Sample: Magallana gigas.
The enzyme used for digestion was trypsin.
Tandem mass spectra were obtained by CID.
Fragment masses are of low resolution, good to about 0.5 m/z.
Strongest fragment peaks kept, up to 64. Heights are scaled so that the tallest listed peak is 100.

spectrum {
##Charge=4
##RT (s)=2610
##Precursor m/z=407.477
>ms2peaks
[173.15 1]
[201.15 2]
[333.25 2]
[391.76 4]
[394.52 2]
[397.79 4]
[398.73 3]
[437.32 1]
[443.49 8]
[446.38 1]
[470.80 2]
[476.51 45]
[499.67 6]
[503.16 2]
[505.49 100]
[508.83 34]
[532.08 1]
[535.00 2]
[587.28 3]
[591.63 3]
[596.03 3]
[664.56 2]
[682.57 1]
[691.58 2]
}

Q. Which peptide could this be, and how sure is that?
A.
#1 LSVHQFKPEDISVK (near certain)

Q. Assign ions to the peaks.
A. 394.52: y7^2; 397.79: y10^3; 443.49: y11^3; 476.51: y12^3; 505.49: y13^3; 591.63: b10^2; 596.03: y10^2; 664.56: y11^2